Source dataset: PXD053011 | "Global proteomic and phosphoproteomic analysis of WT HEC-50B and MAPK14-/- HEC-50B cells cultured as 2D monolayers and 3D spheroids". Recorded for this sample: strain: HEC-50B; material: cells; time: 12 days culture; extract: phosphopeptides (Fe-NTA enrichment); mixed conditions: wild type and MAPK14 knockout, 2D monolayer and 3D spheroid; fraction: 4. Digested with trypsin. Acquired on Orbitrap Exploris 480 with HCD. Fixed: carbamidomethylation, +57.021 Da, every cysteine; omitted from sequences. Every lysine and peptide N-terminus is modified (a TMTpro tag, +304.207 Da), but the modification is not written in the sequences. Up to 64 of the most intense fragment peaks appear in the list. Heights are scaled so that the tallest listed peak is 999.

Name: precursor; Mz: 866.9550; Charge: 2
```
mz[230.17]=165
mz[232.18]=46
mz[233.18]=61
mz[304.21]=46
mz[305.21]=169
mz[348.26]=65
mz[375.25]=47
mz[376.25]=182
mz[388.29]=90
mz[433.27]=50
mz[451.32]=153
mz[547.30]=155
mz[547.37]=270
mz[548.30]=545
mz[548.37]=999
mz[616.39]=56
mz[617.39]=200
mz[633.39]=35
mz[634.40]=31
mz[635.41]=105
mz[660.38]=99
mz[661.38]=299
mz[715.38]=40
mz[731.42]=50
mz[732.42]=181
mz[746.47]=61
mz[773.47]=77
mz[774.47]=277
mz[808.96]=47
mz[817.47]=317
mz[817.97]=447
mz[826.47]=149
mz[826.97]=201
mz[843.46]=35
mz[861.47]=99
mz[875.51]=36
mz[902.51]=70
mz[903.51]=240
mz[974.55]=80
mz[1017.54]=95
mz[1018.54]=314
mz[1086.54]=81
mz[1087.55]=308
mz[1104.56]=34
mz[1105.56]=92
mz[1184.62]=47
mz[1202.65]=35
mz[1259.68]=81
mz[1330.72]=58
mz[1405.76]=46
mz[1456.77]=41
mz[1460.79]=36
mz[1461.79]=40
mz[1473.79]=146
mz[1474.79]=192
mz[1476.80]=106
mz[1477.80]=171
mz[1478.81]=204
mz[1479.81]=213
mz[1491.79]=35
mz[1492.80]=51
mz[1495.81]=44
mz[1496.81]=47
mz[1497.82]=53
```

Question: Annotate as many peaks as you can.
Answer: {"whole tag": 305.21, "a(1)": 348.26, "b(1)": 376.25, "b(2)": 433.27, "y(1)": 451.32, "b(3)": 548.30, "y(2)": 548.37, "y(3)-H3PO4": 617.39, "a(4)": 633.39, "b(4)": 661.38, "y(3)": 715.38, "y(4)-H3PO4": 732.42, "a(5)": 746.47, "b(5)": 774.47, "parent-H3PO4++": 817.97, "y(5)-H3PO4": 861.47, "a(6)": 875.51, "b(6)": 903.51, "y(6)-H3PO4": 974.55, "b(7)": 1018.54, "b(9)-H3PO4": 1184.62, "y(9)-H3PO4": 1259.68}

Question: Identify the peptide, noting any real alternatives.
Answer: AGDLLEDS[Phospho]PK (prob. 99%)

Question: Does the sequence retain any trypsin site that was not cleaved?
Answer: Missed sites: 0.

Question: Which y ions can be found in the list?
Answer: y1, y2 and y3.